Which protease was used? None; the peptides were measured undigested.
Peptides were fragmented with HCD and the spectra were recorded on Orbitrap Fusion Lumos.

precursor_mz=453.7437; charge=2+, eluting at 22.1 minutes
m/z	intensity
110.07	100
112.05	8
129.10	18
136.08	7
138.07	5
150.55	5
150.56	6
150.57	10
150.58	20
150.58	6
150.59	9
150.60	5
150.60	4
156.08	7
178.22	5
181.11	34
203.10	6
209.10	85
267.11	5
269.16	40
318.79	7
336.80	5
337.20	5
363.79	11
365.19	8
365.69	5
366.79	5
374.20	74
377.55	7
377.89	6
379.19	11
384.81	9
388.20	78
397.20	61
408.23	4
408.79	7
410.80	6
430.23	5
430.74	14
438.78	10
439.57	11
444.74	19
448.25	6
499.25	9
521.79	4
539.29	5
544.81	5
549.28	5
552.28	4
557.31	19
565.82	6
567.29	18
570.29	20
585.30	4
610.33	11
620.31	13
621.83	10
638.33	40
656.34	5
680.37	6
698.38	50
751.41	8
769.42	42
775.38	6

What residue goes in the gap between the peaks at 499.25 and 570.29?
The residue mass of alanine (A) is 71.04, which matches the gap of 71.04.

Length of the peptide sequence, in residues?
A total of 8 residues.

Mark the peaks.
110.07 (H immonium); 209.10 (b(2)); 388.20 (b(7) 2+); 698.38 (y(6)); 769.42 (y(7)); 638.33 (b(6)); 269.16 (y(2)); 181.11 (a(2)); 570.29 (y(5)); 444.74 (p-H2O 2+); 620.31 (b(6)-H2O); 610.33 (a(6)); 379.19 (b(7)-H2O 2+); 499.25 (y(4)); 751.41 (y(7)-H2O); 775.38 (b(7)); 680.37 (y(6)-H2O); 430.23 (internal KATE); 337.20 (b(3)); 267.11 (internal EH); 408.23 (b(4)); 552.28 (y(5)-H2O)

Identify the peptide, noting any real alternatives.
HAKATEHL
P(correct): 99%

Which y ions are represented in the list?
y2, y4, y5, y6 and y7.

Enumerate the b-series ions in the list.
b2, b3, b4, b6 and b7.